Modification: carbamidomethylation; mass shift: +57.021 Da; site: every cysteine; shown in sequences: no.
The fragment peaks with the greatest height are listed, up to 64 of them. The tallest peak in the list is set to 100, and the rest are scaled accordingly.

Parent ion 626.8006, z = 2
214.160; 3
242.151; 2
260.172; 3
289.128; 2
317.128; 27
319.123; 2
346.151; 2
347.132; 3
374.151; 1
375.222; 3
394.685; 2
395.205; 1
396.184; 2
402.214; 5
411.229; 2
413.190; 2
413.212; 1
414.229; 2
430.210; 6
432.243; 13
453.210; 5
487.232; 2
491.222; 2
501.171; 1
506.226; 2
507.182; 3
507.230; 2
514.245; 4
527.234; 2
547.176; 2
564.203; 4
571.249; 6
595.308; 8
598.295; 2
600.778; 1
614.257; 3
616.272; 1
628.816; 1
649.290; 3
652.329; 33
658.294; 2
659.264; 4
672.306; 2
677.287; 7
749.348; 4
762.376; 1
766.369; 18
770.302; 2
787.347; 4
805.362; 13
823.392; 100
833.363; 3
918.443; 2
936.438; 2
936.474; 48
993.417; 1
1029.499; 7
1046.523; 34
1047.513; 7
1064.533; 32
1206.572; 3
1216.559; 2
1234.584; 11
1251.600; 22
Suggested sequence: GMQLGNGYGDLK, probability 0.99
Elemental formula: C53H85N15O18S; Calculated mass: 1251.5918 Da; Bond coverage: 9 of 11; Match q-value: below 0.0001; Source protein: Alanine--glyoxylate transaminase (Amuc_0703, B2UQ05); Residues the ladder does not order: D10-K12
Peak annotations: 375.22 y3 +DLK; 432.24 y4 +G; 595.31 y5 +Y; 652.33 y6 +G; 766.37 y7 +N; 823.39 y8 +G; 936.47 y9 +L; 1064.53 y10 +Q; 598.30 y11^2 +M; 317.13 b3 +GMQ; 430.21 b4 +L; 487.23 b5 +G; 658.29 b7 +NG; 414.23 y4-H2O; 749.35 y7-NH3; 1046.52 y10-H2O; 1047.51 y10-NH3; 402.21 a4; 242.15 int(QL); 413.21 int(QLGN)

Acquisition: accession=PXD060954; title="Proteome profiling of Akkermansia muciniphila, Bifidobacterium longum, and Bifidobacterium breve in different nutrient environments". The specimen is from Akkermansia muciniphila ATCC BAA-835. The sample: strain: ATCC BAA-835; treatment: monoculture; medium: BHI base medium; material: cell pellet; time: 24 h. Digestion: trypsin. MS/MS acquired on timsTOF Pro.